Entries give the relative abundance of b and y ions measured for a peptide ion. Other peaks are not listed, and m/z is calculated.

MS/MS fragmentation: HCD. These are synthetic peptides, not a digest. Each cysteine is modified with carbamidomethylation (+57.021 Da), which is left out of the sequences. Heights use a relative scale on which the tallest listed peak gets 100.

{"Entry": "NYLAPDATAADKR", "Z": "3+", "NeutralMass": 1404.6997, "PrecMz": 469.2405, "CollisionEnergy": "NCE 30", "peaks": [[1015.52,1,"y10"],[944.48,14,"y9"],[847.43,17,"y8"],[732.40,14,"y7"],[661.36,16,"y6"],[646.34,1,"y12²⁺"],[564.80,4,"y11²⁺"],[560.32,17,"y5"],[508.26,32,"y10²⁺"],[489.28,9,"y4"],[472.74,100,"y9²⁺"],[462.23,2,"b4"],[424.22,6,"y8²⁺"],[418.24,4,"y3"],[391.20,10,"b3"],[366.70,7,"y7²⁺"],[331.19,2,"y6²⁺"],[303.21,38,"y2"],[280.66,2,"y5²⁺"],[278.11,12,"b2"],[245.14,1,"y4²⁺"],[175.12,5,"y1"],[152.11,1,"y2²⁺"]]}

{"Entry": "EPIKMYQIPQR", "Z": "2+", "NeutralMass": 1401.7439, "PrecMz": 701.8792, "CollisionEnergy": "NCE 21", "peaks": [[1063.57,28,"y8"],[1003.53,19,"b8"],[935.48,64,"y7"],[804.44,71,"y6"],[641.37,12,"y5"],[637.36,100,"y10²⁺"],[599.32,11,"b5"],[588.83,36,"y9²⁺"],[532.29,28,"y8²⁺"],[513.31,20,"y4"],[468.28,10,"b4"],[400.23,83,"y3"],[175.12,7,"y1"]]}

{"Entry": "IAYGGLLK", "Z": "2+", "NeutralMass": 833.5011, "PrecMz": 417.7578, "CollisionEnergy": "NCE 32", "peaks": [[721.42,94,"y7"],[650.39,100,"y6"],[575.32,4,"b6"],[487.32,46,"y5"],[462.23,16,"b5"],[430.30,13,"y4"],[373.28,7,"y3"],[348.19,1,"b3"],[325.70,2,"y6²⁺"],[260.20,42,"y2"],[185.13,38,"b2"],[147.11,16,"y1"]]}

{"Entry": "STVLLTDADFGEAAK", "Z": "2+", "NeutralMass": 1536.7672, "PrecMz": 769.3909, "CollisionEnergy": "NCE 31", "peaks": [[1349.69,4,"y13"],[1250.63,31,"y12"],[1137.54,61,"y11"],[1024.46,100,"y10"],[923.41,40,"y9"],[808.38,25,"y8"],[737.35,13,"y7"],[622.32,28,"y6"],[514.32,3,"b5"],[475.25,14,"y5"],[418.23,5,"y4"],[401.24,26,"b4"],[289.19,12,"y3"],[288.16,41,"b3"],[218.15,6,"y2"],[189.09,13,"b2"],[147.11,5,"y1"]]}

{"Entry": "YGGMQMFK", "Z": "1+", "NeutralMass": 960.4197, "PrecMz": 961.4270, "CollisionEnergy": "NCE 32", "peaks": [[741.34,45,"y6"],[668.25,44,"b6"],[553.28,42,"y4"],[537.21,60,"b5"],[425.22,100,"y3"],[409.15,36,"b4"],[294.18,63,"y2"],[278.11,69,"b3"],[221.09,6,"b2"],[147.11,35,"y1"]]}

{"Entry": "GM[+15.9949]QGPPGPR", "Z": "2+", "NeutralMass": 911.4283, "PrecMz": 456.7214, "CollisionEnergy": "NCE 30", "peaks": [[708.38,100,"y7"],[580.32,85,"y6"],[523.30,62,"y5"],[426.25,24,"y4"],[390.14,4,"b4"],[333.12,5,"b3"],[329.19,20,"y3"],[272.17,4,"y2"],[262.15,18,"y5²⁺"],[205.06,40,"b2"],[175.12,30,"y1"]]}

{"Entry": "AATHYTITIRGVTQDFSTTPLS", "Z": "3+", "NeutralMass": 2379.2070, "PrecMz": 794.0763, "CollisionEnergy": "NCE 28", "peaks": [[1284.71,4,"b12"],[1033.02,22,"b19²⁺"],[982.50,13,"b18²⁺"],[931.97,16,"b17²⁺"],[888.46,29,"b16²⁺"],[814.92,35,"b15²⁺"],[758.38,4,"b7"],[757.41,6,"b14²⁺"],[693.38,5,"b13²⁺"],[645.30,5,"b6"],[642.86,4,"b12²⁺"],[544.25,6,"b5"],[417.23,9,"y4"],[381.19,6,"b4"],[316.19,100,"y3"],[219.13,8,"y2"],[110.07,2,"imm. H"],[106.05,2,"y1"]]}

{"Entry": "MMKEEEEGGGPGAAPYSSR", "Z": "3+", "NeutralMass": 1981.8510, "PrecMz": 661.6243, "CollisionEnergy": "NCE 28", "peaks": [[1374.57,2,"b14"],[1303.53,2,"b13"],[1078.42,14,"b10"],[1021.40,4,"b9"],[907.35,3,"b7"],[905.45,13,"y9"],[860.89,4,"y17²⁺"],[808.39,19,"y8"],[751.37,11,"y7"],[680.34,41,"y6"],[652.27,7,"b13²⁺"],[616.75,7,"b12²⁺"],[609.30,100,"y5"],[603.28,5,"y13²⁺"],[539.71,3,"b10²⁺"],[512.25,5,"y4"],[511.20,2,"b9²⁺"],[481.74,6,"y10²⁺"],[453.23,40,"y9²⁺"],[349.18,3,"y3"],[340.67,4,"y6²⁺"],[305.15,26,"y5²⁺"],[263.09,2,"b2"],[175.12,4,"y1"]]}

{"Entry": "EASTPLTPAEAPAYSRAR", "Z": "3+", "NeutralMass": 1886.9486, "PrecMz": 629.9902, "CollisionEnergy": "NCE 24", "peaks": [[1188.61,1,"y11"],[891.48,1,"y8"],[879.96,1,"y17²⁺"],[844.44,14,"y16²⁺"],[820.44,1,"y7"],[800.93,6,"y15²⁺"],[750.40,100,"y14²⁺"],[701.88,6,"y13²⁺"],[700.35,1,"b7"],[645.33,18,"y12²⁺"],[599.30,1,"b6"],[594.81,30,"y11²⁺"],[546.28,1,"y10²⁺"],[446.24,2,"y8²⁺"],[410.72,1,"y7²⁺"],[389.17,3,"b4"],[288.12,2,"b3"],[201.09,5,"b2"],[175.12,1,"y1"]]}

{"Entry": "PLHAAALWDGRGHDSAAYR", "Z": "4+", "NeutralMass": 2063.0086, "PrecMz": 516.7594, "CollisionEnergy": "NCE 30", "peaks": [[858.91,8,"y16²⁺"],[823.40,11,"y15²⁺"],[787.88,7,"y14²⁺"],[752.36,12,"y13²⁺"],[695.82,45,"y12²⁺"],[682.32,9,"y6"],[674.40,15,"b7"],[623.33,4,"b12²⁺"],[618.63,28,"y17³⁺"],[602.78,46,"y11²⁺"],[572.94,4,"y16³⁺"],[567.29,16,"y5"],[561.31,26,"b6"],[549.27,5,"y15³⁺"],[545.26,26,"y10²⁺"],[528.93,4,"b15³⁺"],[516.77,100,"b10²⁺"],[501.91,4,"y13³⁺"],[499.92,4,"b14³⁺"],[490.28,12,"b5"],[480.26,13,"y4"],[464.21,23,"y12³⁺"],[430.74,3,"b8²⁺"],[419.24,4,"b4"],[409.22,10,"y3"],[363.84,10,"y10³⁺"],[348.20,9,"b3"],[338.18,2,"y2"],[281.16,4,"b6²⁺"],[245.64,2,"b5²⁺"],[211.14,8,"b2"],[210.12,2,"b4²⁺"],[175.12,9,"y1"]]}

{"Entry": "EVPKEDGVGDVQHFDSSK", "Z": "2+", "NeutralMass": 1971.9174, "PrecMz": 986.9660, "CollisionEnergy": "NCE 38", "peaks": [[1390.62,13,"y13"],[1275.60,44,"y12"],[1119.51,64,"y10"],[1062.49,10,"y9"],[947.46,38,"y8"],[872.91,48,"y16²⁺"],[848.39,9,"y7"],[824.38,23,"y15²⁺"],[720.33,100,"y6"],[583.27,61,"y5"],[436.20,55,"y4"],[321.18,59,"y3"],[234.14,29,"y2"],[229.12,12,"b2"],[147.11,12,"y1"]]}

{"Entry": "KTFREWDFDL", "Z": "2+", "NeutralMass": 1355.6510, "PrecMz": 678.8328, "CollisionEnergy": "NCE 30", "peaks": [[1228.56,28,"y9"],[1225.56,18,"b9"],[1127.52,19,"y8"],[1110.54,14,"b8"],[980.45,5,"y7"],[963.47,50,"b7"],[848.44,13,"b6"],[695.30,1,"y5"],[662.36,9,"b5"],[613.29,100,"b9²⁺"],[555.77,28,"b8²⁺"],[533.32,4,"b4"],[509.22,1,"y4"],[482.24,42,"b7²⁺"],[424.72,5,"b6²⁺"],[394.20,8,"y3"],[247.13,37,"y2"],[230.15,4,"b2"],[132.10,16,"y1"]]}